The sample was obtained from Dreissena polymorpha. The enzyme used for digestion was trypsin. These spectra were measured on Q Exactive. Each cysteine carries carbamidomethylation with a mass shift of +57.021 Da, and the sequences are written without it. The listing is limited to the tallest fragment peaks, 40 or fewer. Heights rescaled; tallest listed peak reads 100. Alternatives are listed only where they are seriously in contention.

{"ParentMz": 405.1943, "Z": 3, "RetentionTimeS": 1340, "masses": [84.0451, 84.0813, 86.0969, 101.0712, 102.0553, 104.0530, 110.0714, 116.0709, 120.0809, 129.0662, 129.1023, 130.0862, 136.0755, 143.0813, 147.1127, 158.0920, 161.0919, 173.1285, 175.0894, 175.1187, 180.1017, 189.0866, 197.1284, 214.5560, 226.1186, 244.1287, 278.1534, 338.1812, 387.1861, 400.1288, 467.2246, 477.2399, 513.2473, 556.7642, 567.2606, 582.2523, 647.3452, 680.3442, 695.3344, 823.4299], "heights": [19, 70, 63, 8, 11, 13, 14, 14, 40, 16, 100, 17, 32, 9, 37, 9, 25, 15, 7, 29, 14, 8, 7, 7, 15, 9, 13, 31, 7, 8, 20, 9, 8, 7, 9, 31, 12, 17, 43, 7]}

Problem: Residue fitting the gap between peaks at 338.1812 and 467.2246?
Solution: A residue mass of 129.0426, that of glutamate (E), matches the observed gap of 129.0434.

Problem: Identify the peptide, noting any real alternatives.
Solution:
1. TSSDKLDEYR - 0.99

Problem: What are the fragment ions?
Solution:
* 175.1187 = y1
* 338.1812 = y2
* 467.2246 = y3
* 582.2523 = y4
* 695.3344 = y5
* 823.4299 = y6
* 513.2473 = y8²⁺
* 556.7642 = y9²⁺
* 189.0866 = b2
* 158.0920 = y1-NH3
* 161.0919 = a2
* 84.0451 = imm(E-H2O)
* 84.0813 = imm(K-NH3)
* 86.0969 = imm(L/I)
* 102.0553 = imm(E)
* 136.0755 = imm(Y)

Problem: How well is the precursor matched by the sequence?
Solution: The deviation from the calculated m/z of 405.1947 is -1.0 ppm.

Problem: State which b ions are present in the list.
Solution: b2.